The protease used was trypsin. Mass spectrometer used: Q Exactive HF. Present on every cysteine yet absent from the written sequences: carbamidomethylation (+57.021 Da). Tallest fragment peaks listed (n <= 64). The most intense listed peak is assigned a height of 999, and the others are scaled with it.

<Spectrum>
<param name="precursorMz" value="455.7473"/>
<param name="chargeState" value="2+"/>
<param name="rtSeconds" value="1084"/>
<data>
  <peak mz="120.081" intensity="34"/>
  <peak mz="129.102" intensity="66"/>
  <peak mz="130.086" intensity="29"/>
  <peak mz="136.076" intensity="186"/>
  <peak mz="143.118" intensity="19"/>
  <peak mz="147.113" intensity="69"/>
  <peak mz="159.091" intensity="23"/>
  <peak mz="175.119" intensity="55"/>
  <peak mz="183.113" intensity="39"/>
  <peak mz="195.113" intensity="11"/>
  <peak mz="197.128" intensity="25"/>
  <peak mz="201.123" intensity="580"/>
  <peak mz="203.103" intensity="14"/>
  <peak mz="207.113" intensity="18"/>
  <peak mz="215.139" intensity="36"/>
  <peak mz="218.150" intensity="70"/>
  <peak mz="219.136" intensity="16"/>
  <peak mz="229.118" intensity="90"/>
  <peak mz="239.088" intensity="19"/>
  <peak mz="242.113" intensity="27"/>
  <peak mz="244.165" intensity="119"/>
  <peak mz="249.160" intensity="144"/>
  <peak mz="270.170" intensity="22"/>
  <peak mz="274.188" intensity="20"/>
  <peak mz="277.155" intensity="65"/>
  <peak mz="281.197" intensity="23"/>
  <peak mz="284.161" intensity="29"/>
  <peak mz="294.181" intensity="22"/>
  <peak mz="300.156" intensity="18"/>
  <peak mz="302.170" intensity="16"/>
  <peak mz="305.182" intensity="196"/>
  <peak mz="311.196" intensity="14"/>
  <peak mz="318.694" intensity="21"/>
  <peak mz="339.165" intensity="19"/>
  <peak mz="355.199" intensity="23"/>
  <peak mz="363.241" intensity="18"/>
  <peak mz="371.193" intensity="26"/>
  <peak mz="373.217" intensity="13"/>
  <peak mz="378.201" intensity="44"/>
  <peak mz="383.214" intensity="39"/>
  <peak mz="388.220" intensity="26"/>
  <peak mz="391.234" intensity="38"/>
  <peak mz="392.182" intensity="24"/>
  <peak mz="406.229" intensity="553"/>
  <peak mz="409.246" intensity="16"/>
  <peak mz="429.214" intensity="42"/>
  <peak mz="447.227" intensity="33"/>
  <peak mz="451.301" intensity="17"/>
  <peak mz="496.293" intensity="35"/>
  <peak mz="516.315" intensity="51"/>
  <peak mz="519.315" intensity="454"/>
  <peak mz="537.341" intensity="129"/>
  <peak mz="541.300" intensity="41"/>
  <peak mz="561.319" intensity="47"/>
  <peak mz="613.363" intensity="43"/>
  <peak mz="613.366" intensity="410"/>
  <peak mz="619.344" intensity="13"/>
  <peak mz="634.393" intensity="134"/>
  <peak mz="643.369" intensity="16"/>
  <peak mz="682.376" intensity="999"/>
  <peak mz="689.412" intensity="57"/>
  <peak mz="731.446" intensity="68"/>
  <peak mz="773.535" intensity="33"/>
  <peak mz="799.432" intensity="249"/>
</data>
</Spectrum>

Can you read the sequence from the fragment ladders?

For precursor m/z 455.7473 and charge 2+: neutral mass 909.480 Da.

We read the y series from the C-terminus, starting from water plus a proton (19.018):
y1 147.113: +128.095 = K
y2 218.150: +71.037 = A
y3 305.182: +87.032 = S
y4 406.229: +101.047 = T
y5 519.315: +113.086 = L/I
y6 682.376: +163.061 = Y
From: last y ion; to: whole peptide (MH+); difference: 228.11 = a gap that fits D + L/I, or E + V, or M + P (order open)

b ladder (N-terminus first), start = proton (1.007):
b2 229.118: +228.111 = a gap that fits D + L/I, or E + V, or M + P (order open)
b3 392.182: +163.064 = Y

These singly charged ions give only part of the sequence: (228.111 Da)YLTSAK. Read L as L or I.

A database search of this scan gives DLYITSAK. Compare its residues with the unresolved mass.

Gap 228.111 -> DL (228.111)
Calculated mass 909.481 Da; observed 909.480 Da.

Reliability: 0.99
Ions assigned:
  147.113 y1
  218.150 y2
  305.182 y3
  406.229 y4
  519.315 y5
  682.376 y6
  229.118 b2
  392.182 b3
  129.102 y1-H2O
  130.086 y1-NH3
  388.220 y4-H2O
  201.123 a2
  197.128 int(IT-H2O)
  215.139 int(IT)
  249.160 int(LY-CO)
  277.155 int(LY)
  284.161 int(ITS-H2O)
  302.170 int(ITS)
  378.201 int(YIT)
  136.076 Y immonium